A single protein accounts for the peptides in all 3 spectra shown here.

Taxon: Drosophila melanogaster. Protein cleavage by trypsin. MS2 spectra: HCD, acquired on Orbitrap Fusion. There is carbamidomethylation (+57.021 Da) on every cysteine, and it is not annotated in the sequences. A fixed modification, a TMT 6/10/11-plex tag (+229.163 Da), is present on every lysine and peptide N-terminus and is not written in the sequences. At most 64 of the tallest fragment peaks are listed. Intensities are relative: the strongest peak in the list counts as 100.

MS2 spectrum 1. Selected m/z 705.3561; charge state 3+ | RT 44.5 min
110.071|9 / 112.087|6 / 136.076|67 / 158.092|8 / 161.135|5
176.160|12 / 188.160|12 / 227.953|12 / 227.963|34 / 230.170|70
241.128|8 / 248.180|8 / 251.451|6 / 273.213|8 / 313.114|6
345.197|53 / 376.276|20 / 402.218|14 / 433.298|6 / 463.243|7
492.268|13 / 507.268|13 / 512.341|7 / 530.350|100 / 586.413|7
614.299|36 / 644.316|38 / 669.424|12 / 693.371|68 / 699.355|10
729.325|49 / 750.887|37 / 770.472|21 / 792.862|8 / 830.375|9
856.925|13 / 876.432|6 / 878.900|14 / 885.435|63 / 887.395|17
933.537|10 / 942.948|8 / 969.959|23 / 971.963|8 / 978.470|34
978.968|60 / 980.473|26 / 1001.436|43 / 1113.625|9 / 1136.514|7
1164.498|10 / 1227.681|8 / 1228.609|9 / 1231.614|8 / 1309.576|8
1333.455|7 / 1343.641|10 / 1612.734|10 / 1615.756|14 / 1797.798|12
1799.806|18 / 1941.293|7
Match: DGPDDTGNYYTRPGK (0.99)
Fragment ions:
376.28 y1
433.30 y2
530.35 y3
1113.63 y7
693.37 y10 2+
750.89 y11 2+
856.93 y13 2+
885.44 y14 2+
345.20 b1
402.22 b2
614.30 b4
729.33 b5
830.38 b6
887.40 b7
1001.44 b8
1164.50 b9
792.86 b12 2+
512.34 y3-H2O
669.42 y4-NH3
770.47 y5-NH3
933.54 y6-NH3
876.43 y14-H2O 2+
699.36 precursor-H2O 3+
112.09 immonium R-NH3
136.08 immonium Y
230.17 intact tag

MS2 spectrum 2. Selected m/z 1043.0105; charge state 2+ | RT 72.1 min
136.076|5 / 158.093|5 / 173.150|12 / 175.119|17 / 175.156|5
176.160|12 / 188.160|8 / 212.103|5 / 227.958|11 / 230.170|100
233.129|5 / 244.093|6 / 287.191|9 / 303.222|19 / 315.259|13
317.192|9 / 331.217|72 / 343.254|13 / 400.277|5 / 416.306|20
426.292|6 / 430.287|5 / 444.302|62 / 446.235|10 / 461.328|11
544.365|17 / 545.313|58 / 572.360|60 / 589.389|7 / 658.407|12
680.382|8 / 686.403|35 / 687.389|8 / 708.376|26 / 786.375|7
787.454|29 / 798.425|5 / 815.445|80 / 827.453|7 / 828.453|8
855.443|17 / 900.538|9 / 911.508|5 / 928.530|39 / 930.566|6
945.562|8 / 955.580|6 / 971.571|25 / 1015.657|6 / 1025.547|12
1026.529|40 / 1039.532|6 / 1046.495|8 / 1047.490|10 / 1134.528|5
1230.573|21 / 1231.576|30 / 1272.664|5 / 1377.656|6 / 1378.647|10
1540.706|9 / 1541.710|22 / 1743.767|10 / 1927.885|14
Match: LSDYFPSPYPNEEAAR (0.99)
Fragment ions:
175.12 y1
317.19 y3
446.24 y4
786.38 y7
1046.50 y9
1230.57 y11
1540.71 y13
343.25 b1
430.29 b2
545.31 b3
708.38 b4
855.44 b5
1039.53 b7
158.09 y1-NH3
315.26 a1
680.38 a4
827.45 a5
136.08 immonium Y
230.17 intact tag
1047.49 y9 iso1
1231.58 y11 iso1

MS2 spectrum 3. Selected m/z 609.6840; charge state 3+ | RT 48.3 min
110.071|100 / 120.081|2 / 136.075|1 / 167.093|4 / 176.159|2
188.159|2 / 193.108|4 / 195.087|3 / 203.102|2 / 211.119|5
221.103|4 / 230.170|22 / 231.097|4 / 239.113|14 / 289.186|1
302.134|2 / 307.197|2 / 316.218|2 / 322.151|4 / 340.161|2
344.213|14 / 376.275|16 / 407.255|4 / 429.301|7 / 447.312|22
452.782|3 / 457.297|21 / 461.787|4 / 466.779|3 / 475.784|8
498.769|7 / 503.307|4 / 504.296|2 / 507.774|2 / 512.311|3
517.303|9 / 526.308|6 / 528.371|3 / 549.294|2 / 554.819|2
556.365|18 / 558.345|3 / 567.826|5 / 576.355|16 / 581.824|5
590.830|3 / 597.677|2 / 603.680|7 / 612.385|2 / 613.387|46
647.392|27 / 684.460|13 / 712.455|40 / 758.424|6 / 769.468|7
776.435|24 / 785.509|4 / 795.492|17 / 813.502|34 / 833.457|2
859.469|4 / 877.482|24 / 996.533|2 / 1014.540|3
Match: NLVGVTHTEAEAK (0.99)
Fragment ions:
376.28 y1
447.31 y2
576.36 y3
647.39 y4
776.44 y5
877.48 y6
1014.54 y7
507.77 y7 2+
344.21 b1
457.30 b2
556.37 b3
613.39 b4
712.46 b5
813.50 b6
475.78 b7 2+
526.31 b8 2+
590.83 b9 2+
558.35 y3-H2O
758.42 y5-H2O
859.47 y6-H2O
996.53 y7-H2O
498.77 y7-H2O 2+
549.29 y8-H2O 2+
795.49 b6-H2O
466.78 b7-H2O 2+
517.30 b8-H2O 2+
581.82 b9-H2O 2+
316.22 a1
429.30 a2
528.37 a3
684.46 a5
785.51 a6
603.68 precursor-H2O 3+
203.10 TE-CO internal
211.12 TH-CO internal
221.10 TH-H2O internal
231.10 TE internal
239.11 TH internal
302.13 TEA internal
322.15 THT-H2O internal
340.16 THT internal
110.07 immonium H
230.17 intact tag

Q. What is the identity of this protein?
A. Cytochrome c1, heme protein, mitochondrial (Cyt-c1, Q9VRL0).

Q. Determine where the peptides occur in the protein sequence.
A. NLVGVTHTEAEAK (115-127), DGPDDTGNYYTRPGK (137-151), LSDYFPSPYPNEEAAR (152-167).

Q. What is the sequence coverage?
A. covered=44; length=307 residues; coverage=14%